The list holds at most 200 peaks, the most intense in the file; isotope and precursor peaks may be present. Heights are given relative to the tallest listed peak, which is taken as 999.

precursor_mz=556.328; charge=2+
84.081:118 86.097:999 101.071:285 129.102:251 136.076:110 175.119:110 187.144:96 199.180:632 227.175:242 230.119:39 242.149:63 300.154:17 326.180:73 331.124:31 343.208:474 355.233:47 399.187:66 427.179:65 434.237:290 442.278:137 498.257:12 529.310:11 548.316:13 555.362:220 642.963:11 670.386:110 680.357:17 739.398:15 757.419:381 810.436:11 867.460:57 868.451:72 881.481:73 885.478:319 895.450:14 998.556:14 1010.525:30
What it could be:
1. IIQSDLVPAR: very strong, 99%
Intensity explained: 76%
Backbone bonds with an ion: 6 of 9
Protein match: glutathione transferase (gst-27, Q9NAB3)
Location: 123-132
Taxon: Caenorhabditis elegans
Measured neutral mass: 1110.641 Da
Order not fixed by the main ion series: S4-L6, P8-A9
Peak identities: 86.097 (immonium L/I), 101.071 (immonium Q), 175.119 (y1), 199.180 (a2), 227.175 (b2), 242.149 (int(IQ)), 326.180 (y3-NH3), 331.124 (int(QSD)), 343.208 (y3), 355.233 (b3), 434.237 (y8-H2O^2), 442.278 (y4), 757.419 (y7), 867.460 (y8-H2O), 868.451 (y8-NH3), 885.478 (y8), 998.556 (y9)

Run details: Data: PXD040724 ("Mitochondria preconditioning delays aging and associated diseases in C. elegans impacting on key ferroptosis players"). organism=Caenorhabditis elegans. About 4000 worms per sample lysed with a TissueLyser II, in-solution tryptic digestion, micro-SPE clean-up, LC-MS/MS on a Q Exactive. Sample conditions: material: whole worms; extract: tryptic digest of worm lysate. Proteins were digested with trypsin. Mass spectrometer used: Q Exactive.